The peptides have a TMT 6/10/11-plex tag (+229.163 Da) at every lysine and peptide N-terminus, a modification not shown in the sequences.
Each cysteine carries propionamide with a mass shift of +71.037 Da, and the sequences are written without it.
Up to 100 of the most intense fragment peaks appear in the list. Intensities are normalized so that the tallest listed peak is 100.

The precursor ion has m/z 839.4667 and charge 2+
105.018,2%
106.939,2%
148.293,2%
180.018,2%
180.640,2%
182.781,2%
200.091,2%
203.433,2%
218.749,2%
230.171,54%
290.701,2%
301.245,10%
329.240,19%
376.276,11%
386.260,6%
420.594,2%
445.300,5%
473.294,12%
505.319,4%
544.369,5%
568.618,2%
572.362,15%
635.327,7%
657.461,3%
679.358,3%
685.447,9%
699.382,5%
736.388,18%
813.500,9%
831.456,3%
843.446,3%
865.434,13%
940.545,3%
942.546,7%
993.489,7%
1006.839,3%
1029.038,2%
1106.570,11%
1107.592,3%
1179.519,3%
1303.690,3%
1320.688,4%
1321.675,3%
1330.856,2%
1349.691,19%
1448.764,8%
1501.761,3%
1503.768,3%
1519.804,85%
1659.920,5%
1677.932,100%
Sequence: VGSVLQEGCEK
P(correct): 99%
Close rivals: n/a
Calculated monoisotopic mass: 1676.9173 Da
Precursor error: +0.9 ppm
Intensity explained: 66%
Cleavages seen: 10 of 10
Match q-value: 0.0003
Protein: Succinate dehydrogenase [ubiquinone] flavoprotein subunit, mitochondrial (Sdha, Q8K2B3)
Order not shown by the fragments: none
Assignments: 376.276 = y1 +K, 505.319 = y2 +E, 679.358 = y3 +C, 736.388 = y4 +G, 865.434 = y5 +E, 993.489 = y6 +Q, 1106.570 = y7 +L, 1349.691 = y10 +GSV, 329.240 = b1 +V, 386.260 = b2 +G, 473.294 = b3 +S, 572.362 = b4 +V, 685.447 = b5 +L, 813.500 = b6 +Q, 942.546 = b7 +E, 301.245 = a1, 445.300 = a3, 544.369 = a4, 1677.932 = precursor, 230.171 = cleaved tag

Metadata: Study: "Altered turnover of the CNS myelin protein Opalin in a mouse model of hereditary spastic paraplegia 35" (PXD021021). The sample was prepared from Mus musculus. Conditions of this sample: material: brain myelin; mixed conditions: wild type and FA2H knockout at 6, 13 and 17 months. The digestion used trypsin. Data were collected on LTQ Orbitrap Velos. Note that fragments of known charge are reported as if singly charged.